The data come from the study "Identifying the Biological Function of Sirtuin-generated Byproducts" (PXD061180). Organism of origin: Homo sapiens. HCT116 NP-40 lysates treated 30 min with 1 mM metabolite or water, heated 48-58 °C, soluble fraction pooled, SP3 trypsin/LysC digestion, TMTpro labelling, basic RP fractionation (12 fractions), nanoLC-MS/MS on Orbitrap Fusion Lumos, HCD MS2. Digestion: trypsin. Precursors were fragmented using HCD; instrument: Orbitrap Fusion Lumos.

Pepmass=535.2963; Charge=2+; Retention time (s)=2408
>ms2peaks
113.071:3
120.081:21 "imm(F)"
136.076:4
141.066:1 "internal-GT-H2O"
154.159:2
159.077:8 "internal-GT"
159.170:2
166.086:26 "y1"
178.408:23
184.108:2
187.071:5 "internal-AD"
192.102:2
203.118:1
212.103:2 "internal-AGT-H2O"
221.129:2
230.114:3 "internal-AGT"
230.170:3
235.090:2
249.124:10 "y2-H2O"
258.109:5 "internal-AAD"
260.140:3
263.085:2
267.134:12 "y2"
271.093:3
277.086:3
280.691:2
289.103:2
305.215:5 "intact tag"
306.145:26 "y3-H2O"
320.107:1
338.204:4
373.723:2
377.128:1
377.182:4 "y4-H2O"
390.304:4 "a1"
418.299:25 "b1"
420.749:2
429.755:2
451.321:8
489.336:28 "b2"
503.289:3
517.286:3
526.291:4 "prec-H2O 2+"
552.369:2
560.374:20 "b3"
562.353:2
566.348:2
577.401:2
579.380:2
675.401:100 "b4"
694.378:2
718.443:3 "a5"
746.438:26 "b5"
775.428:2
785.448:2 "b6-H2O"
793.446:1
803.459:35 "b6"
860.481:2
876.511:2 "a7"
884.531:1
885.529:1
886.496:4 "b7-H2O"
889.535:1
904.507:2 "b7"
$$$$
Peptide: (+304.21)-LAADAGTF
Reliability: confident, 99%
PTMs: a TMTpro tag on the N-terminus; Molecular formula: C42[13C]7H77N9[15N]2O15; Monoisotopic mass: 1068.5776 Da; Intensity explained: 78%; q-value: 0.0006; Order not fixed by the main ion series: none